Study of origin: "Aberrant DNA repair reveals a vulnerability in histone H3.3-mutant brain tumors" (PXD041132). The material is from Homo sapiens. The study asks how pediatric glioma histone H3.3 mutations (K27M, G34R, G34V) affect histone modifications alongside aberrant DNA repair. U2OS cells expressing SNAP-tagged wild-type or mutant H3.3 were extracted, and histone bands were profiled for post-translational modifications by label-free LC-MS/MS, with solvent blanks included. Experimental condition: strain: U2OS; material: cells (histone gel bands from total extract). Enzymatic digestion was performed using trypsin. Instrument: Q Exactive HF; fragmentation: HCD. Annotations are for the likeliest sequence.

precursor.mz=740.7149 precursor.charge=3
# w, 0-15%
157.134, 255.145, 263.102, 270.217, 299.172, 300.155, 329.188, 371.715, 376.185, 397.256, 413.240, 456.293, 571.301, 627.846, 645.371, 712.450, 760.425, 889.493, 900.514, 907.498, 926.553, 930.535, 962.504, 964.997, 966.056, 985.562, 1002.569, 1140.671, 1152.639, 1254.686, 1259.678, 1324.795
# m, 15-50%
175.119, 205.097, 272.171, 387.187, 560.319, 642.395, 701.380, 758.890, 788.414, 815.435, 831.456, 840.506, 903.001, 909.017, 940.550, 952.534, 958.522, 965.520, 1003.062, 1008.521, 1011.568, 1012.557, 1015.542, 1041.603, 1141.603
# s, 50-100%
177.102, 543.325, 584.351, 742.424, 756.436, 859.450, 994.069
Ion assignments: 175.119 -> y1, 584.351 -> y5, 712.450 -> y6, 840.506 -> y7, 1012.557 -> y9, 1141.603 -> y10, 571.301 -> y10++, 1254.686 -> y11, 627.846 -> y11++, 701.380 -> y12++, 758.890 -> y13++, 815.435 -> y14++, 907.498 -> y15++, 964.997 -> y16++, 1008.521 -> y17++, 205.097 -> b2, 177.102 -> a2, 300.155 -> internal-LEG, 376.185 -> internal-LDF, 387.187 -> internal-SDK(+56.03), 413.240 -> internal-DK(+56.03)L
Putative IDs: {"GFSDK(+56.03)LDFLEGDQKPLAQR": "90%"}
Molecular formula: C99H154N26O32
Monoisotopic mass: 2219.1222 Da
Explained intensity: 35%
Bonds covered: 13 of 18
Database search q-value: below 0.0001
Observed mass: 2219.123 Da
Residues whose order the peaks leave open: G1-F2, G11-D12, P15-Q18